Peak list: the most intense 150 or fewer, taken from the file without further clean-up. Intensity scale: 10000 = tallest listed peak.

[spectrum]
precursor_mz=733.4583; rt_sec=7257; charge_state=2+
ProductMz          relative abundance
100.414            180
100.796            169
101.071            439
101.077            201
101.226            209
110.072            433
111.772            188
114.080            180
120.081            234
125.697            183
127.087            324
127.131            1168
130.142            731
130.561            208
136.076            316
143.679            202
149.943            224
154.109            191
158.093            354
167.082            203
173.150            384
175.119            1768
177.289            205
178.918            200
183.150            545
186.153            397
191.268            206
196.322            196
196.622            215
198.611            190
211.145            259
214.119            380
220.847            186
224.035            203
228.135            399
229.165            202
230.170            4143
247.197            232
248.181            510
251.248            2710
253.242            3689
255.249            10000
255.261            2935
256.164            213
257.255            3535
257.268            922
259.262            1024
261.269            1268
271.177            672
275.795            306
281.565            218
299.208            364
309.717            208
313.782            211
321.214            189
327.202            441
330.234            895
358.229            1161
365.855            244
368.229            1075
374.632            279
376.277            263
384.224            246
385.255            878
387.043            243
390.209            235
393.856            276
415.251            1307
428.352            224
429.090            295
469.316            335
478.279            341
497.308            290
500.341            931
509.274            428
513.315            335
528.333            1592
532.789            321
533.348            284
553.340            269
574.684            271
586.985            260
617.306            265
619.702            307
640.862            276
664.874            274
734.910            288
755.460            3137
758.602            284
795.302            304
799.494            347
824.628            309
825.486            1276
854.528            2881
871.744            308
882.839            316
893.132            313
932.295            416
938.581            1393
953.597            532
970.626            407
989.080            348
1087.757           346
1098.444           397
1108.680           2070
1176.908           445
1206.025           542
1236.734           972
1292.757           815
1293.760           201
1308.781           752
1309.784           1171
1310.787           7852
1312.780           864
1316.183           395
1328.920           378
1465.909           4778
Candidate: [TMT6plex]-QGILGGVVQPLR
Confidence: 99%
Calculated mass: 1464.8979 Da
Precursor neutral mass: 1464.902 Da
Order not fixed by the main ion series: P10-L11
Interpreted peaks:
1465.909	precursor
230.170	tag ion
755.460	b6
854.528	b7
1108.680	y11
175.119	y1
528.333	b3
938.581	y9
415.251	b2
825.486	y8
127.131	tag reporter
358.229	b1
368.229	y3-NH3
500.341	a3
330.234	a1
385.255	y3
130.142	tag reporter
271.177	y2-NH3
953.597	b8
327.202	int(VVQ)
101.071	immonium Q
228.135	int(LGG)
214.119	int(GGV)
158.093	y1-NH3
513.315	y4
384.224	int(GVVQ)
256.164	int(GVV)

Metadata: This one is from Cyprinodon variegatus. The study asks how the synthetic estrogen ethinyl estradiol changes the liver proteome of adult male sheepshead minnow. Fish were exposed to 100 ng/L ethinyl estradiol or a DMSO solvent control for 7 days. Five pools per treatment, each of three fish, were labelled in one TMT10-plex set and split into 8 fractions. Conditions of this sample: run type: fraction series; material: liver; sex: male; TMT mix: 5 ethinyl estradiol 100 ng/L pools and 5 solvent control (DMSO) pools; time: 7 days exposure. Proteins were digested with trypsin. Acquired on LTQ Orbitrap Elite.